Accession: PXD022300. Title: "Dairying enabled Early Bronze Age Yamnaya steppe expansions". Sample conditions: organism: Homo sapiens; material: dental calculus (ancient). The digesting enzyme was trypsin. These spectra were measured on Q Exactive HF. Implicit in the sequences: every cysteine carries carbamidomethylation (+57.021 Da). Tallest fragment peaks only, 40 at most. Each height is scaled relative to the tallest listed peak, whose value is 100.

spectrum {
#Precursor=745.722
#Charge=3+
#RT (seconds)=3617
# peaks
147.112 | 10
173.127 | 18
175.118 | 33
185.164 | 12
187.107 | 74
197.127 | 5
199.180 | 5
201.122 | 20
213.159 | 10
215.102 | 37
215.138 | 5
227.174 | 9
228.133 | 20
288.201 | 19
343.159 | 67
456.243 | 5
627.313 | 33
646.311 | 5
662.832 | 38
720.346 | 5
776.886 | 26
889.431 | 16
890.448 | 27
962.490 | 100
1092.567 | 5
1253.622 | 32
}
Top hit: DVQINLLDAPGHPEYVGELR
Est. probability: 99%
Modifications: none
Explained intensity: 83%
Bonds covered: 10 of 19
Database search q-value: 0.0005
Order not fixed by the main ion series: D1-V2, N5-L6, P10-H12, P13-E18
Peak assignments:
- 175.12: y1
- 187.11: a2
- 199.18: LL-CO internal
- 215.10: b2
- 227.17: LL internal
- 228.13: VQ internal
- 288.20: y2
- 343.16: b3
- 456.24: b4
- 627.31: y11++
- 662.83: y12++
- 720.35: y13++
- 776.89: y14++
- 890.45: y16++
- 962.49: y8
- 1253.62: y11